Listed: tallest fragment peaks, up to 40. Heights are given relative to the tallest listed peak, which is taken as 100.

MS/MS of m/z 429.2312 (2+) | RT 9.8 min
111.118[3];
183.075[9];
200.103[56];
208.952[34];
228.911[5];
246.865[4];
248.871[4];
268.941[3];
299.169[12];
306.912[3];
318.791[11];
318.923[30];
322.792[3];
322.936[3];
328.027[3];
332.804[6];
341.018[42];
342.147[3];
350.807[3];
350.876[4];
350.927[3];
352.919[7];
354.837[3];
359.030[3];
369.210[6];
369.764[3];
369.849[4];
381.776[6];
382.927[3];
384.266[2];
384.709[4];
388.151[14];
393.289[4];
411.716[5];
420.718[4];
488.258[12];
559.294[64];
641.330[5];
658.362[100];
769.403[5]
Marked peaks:
ion	m/z
y4	488.258
y5	559.294
y6	658.362
b2	200.103
b3	299.169
y6-NH3	641.330
b2-NH3	183.075
parent-NH3++	420.718
What it could be:
1) AQVAANQR, probability 90%
Mods: none | Theoretical neutral mass: 856.4515 Da | Error: -4.3 ppm | Bond coverage: 3 of 7 | From protein: 5-oxoprolinase (CEY00_Acc02178, A0A2R6RY77) | Position in protein: 988-995 | Species: Actinidia chinensis | Observed mass: 856.448 Da

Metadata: The biological source of the sample is Actinidia chinensis. Sample details: material: extracellular vesicles from pollen; treatment: germinated pollen; medium: germination medium (10% sucrose, boric acid, calcium nitrate). The protease used was trypsin. The peptides were measured on TripleTOF 6600.